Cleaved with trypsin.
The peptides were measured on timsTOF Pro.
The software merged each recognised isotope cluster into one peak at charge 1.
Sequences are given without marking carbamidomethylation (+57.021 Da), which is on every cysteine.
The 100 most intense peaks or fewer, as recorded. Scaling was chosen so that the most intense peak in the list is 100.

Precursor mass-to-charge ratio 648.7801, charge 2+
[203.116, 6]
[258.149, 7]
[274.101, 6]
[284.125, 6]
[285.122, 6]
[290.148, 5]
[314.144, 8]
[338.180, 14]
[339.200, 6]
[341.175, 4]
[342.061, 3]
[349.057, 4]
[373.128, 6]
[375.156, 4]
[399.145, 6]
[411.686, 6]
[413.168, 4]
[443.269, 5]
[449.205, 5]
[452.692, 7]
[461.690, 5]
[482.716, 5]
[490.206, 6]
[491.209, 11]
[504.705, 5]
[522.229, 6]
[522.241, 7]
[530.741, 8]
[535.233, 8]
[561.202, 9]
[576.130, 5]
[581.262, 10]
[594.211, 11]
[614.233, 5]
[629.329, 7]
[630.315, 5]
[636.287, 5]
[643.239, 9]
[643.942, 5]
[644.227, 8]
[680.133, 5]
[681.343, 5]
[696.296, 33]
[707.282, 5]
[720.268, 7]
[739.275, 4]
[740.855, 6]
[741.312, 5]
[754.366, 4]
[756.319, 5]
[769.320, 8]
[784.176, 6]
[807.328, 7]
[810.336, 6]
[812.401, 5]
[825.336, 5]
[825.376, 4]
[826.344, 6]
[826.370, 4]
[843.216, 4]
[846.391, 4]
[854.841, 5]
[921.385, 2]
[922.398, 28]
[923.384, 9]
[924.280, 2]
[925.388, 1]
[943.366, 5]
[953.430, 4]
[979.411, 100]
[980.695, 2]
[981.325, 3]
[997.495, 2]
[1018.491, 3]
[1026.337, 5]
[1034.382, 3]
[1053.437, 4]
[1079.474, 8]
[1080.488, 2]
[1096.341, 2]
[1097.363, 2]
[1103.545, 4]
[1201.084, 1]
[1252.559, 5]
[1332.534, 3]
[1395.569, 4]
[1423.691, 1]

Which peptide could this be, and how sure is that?
#1 SMVGPEDAGN[Deamidated]YR | near certain, 98%

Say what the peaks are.
y2 = 338.180; y5 = 581.262; y6 = 696.296; y7 = 825.336; y7++ = 413.168; y8 = 922.398; y8++ = 461.690; y9 = 979.411; y9++ = 490.206; y7-H2O = 807.328; y8-H2O++ = 452.692; y10-H2O++ = 530.741; b8-H2O = 769.320; b9-H2O = 826.344; a3 = 290.148

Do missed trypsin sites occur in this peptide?
None present.

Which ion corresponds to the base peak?
The ion at m/z 979.411 is y9, corresponding to the last 9 residues (GPEDAGNYR), charge 1+.

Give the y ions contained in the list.
y2, y5, y6, y7, y8 and y9.